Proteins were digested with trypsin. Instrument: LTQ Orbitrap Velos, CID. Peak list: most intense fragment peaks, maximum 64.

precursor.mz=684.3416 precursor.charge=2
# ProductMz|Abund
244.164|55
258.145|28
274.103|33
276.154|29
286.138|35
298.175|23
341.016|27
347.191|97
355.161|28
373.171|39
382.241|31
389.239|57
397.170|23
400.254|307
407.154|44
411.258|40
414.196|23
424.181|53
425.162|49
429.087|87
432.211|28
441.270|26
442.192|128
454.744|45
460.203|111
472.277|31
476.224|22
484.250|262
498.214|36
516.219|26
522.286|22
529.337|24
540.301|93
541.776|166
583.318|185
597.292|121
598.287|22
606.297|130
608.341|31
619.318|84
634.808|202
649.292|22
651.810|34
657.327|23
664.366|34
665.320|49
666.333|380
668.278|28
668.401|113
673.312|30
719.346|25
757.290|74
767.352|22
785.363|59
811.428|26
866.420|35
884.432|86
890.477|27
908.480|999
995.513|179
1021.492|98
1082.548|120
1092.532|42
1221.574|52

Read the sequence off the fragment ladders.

Converting the precursor at m/z 684.3416 (2+) to neutral mass gives 1366.669 Da.

y ladder as read from the C-terminus, with water plus a proton (19.018) as the base:
y2 276.154: +257.136 = a gap that fits A + W, or E + K, or R + T (order open)
y3 347.191: +71.037 = A
y4 484.250: +137.059 = H
y5 583.318: +99.068 = V
y7 811.428: +228.110 = a gap that fits D + L/I, or E + V, or M + P (order open)
y8 908.480: +97.052 = P
y9 995.513: +87.033 = S
y10 1082.548: +87.035 = S
MH+ - last y ion: 285.13 = a gap that fits E + R, or V + W (order open)

Stepping through the b ions from the N-terminus, beginning from a proton (1.007):
b? 286.138: +285.131 = a gap that fits E + R, or V + W (order open)
b? 373.171: +87.033 = S
b? 460.203: +87.032 = S
b? 785.363: +325.160 = unidentified residues
b? 884.432: +99.069 = V
b? 1021.492: +137.060 = H
b? 1092.532: +71.040 = A
b? 1221.574: +129.042 = E
Subtracting water and the last b ion from MH+: 128.09 = K

So far the sequence reads (285.131 Da)SSP(228.110 Da)VHAEK, with masses in place of the unread parts.

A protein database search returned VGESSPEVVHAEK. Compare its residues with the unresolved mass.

The gap of 285.131 is VGE, calculated 285.132.
The gap of 228.110 is EV, calculated 228.111.
The peptide's calculated mass is 1366.673 Da.

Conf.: almost certain, 99%
Identified fragments: a3 = 258.145, int(GES) = 274.103, y2 = 276.154, b3 = 286.138, y3 = 347.191, b4-H2O = 355.161, b4 = 373.171, a5 = 432.211, b5-H2O = 442.192, y8²⁺ = 454.744, b5 = 460.203, y4 = 484.250, y10²⁺ = 541.776, y5 = 583.318, y11-H2O²⁺ = 597.292, y11²⁺ = 606.297, y12²⁺ = 634.808, b8-H2O = 767.352, b8 = 785.363, y7 = 811.428, b9-H2O = 866.420, b9 = 884.432, y8-H2O = 890.477, y8 = 908.480, y9 = 995.513, b10 = 1021.492, y10 = 1082.548, b11 = 1092.532, b12 = 1221.574